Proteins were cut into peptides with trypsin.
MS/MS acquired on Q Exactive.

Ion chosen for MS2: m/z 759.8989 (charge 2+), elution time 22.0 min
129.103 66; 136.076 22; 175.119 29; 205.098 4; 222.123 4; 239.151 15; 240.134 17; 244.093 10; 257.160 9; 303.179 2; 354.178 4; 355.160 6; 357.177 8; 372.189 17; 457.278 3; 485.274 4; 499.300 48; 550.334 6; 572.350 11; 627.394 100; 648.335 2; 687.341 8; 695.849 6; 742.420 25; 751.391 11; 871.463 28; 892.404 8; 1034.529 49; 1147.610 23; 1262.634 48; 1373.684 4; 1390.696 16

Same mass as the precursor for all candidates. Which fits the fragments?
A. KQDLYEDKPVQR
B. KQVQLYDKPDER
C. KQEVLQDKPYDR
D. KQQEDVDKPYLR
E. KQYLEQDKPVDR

Choice A (KQDLYEDKPVQR).

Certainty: firm, 99%
Interpreted peaks:
m/z 136.076: immonium Y
m/z 175.119: y1
m/z 239.151: b2-H2O
m/z 240.134: b2-NH3
m/z 244.093: internal-QD
m/z 257.160: b2
m/z 303.179: y2
m/z 354.178: b3-H2O
m/z 355.160: b3-NH3
m/z 357.177: internal-QDL
m/z 372.189: b3
m/z 457.278: a4
m/z 485.274: b4
m/z 499.300: y4
m/z 627.394: y5
m/z 648.335: b5
m/z 687.341: y11-NH3++
m/z 695.849: y11++
m/z 742.420: y6
m/z 751.391: precursor-NH3++
m/z 871.463: y7
m/z 892.404: b7
m/z 1034.529: y8
m/z 1147.610: y9
m/z 1262.634: y10
m/z 1373.684: y11-NH3
m/z 1390.696: y11